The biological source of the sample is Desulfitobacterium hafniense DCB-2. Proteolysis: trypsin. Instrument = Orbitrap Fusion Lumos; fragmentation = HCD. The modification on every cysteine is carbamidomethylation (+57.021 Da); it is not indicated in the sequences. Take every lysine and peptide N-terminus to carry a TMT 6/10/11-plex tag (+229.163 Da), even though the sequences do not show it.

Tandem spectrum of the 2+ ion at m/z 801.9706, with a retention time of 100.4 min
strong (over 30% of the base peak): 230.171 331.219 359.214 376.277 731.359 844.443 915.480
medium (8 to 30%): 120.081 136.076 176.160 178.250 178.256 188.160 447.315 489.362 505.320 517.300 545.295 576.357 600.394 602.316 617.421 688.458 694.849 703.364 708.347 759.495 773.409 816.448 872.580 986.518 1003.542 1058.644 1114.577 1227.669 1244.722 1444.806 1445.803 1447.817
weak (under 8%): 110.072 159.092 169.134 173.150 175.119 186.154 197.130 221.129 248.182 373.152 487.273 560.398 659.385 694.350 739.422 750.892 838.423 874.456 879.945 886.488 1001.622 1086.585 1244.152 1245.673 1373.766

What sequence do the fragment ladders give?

Charge 2+ and m/z 801.9706 put the neutral mass of the precursor at 1601.927 Da.

y ladder (C-terminus first), start = water + proton (19.018):
y1 376.277: +357.259 = K(+229.16)
y2 489.362: +113.085 = L/I
y3 617.421: +128.059 = Q
y4 688.458: +71.037 = A
y5 759.495: +71.037 = A
y6 872.580: +113.085 = L/I
y7 1001.622: +129.042 = E
y8 1058.644: +57.022 = G
y9 1244.722: +186.078 = W
Last y ion to whole peptide (MH+): 358.21 = E with the terminal +229.16

b ladder from the N-terminus, baseline proton = 1.007:
b1 359.214: +358.207 = E with the terminal +229.16
b2 545.295: +186.081 = W
b3 602.316: +57.021 = G
b4 731.359: +129.043 = E
b5 844.443: +113.084 = L/I
b6 915.480: +71.037 = A
b7 986.518: +71.038 = A
b8 1114.577: +128.059 = Q
b9 1227.669: +113.092 = L/I
Interval from the last b ion to the full peptide (MH+ less H2O): 357.25 = K(+229.16)

EWGELAAQLK matches; calculated mass 1601.918 Da. These steps cannot tell L from I.

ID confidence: 0.99
Peak assignments: 159.092 W immonium, 230.171 tag ion, 331.219 a1+, 359.214 b1+, 373.152 int WGE, 376.277 y1+, 489.362 y2+, 517.300 a2+, 545.295 b2+, 600.394 y3-NH3+, 602.316 b3+, 617.421 y3+, 688.458 y4+, 703.364 a4+, 731.359 b4+, 759.495 y5+, 816.448 a5+, 844.443 b5+, 872.580 y6+, 915.480 b6+, 986.518 b7+, 1001.622 y7+, 1058.644 y8+, 1086.585 a8+, 1114.577 b8+, 1227.669 b9+, 1244.722 y9+